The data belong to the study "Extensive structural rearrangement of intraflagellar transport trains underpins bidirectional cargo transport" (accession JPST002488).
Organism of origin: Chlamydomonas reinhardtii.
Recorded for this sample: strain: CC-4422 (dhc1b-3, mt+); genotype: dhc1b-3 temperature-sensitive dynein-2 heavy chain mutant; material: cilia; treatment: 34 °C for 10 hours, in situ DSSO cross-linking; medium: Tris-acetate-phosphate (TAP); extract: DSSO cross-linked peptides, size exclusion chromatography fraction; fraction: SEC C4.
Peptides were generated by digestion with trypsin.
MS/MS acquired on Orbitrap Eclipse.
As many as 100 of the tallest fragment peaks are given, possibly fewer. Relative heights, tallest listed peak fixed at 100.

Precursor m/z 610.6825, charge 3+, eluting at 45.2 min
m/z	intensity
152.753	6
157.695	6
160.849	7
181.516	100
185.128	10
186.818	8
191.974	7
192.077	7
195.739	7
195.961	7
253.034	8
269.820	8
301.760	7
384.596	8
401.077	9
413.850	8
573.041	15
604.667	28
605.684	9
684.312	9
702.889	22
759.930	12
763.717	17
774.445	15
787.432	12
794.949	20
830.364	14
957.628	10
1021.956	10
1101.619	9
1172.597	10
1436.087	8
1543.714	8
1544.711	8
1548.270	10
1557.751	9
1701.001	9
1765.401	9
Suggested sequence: AAVAITTTDLVSKEAALR, probability 60%; alternatively other, probability 40%
Measured neutral mass: 1829.026 Da
Peak labels:
  604.67 prec-H2O+++
  702.89 y_13++
  794.95 y_15++
  774.45 y_7
  1101.62 y_10